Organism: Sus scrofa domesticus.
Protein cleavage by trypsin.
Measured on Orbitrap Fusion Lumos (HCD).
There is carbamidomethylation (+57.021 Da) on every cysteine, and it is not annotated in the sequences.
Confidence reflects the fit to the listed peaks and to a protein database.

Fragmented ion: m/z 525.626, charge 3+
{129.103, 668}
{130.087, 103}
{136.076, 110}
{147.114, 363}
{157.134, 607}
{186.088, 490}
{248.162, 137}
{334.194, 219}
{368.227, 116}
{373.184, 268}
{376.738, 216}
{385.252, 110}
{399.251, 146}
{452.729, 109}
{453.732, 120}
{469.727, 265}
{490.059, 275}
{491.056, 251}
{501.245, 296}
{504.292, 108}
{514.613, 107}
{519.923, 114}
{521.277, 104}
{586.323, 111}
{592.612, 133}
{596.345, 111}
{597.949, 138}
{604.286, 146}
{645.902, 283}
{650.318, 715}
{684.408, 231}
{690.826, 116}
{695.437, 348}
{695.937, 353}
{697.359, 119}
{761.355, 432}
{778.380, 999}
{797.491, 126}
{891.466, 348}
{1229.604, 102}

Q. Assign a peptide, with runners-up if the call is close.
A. KKVEAQLQEM[Oxidation]QVK (prob. 99%)

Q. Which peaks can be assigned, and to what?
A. y1 +K 147.11 | y4 +M[Oxidation]QV 521.28 | y5 +E 650.32 | y6 +Q 778.38 | y7 +L 891.47 | b2^2 +KK 129.10 | b6 684.41 | b7 +L 797.49 | b7^2 399.25 | y1-NH3 130.09 | y5-CH4SO 586.32 | y6-NH3 761.36 | b6-NH3^2 334.19 | precursor-CH4SO^3 504.29

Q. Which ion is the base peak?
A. The annotation at m/z 778.380 is y6, which stands for the last 6 residues (QEMQVK), charge 1+.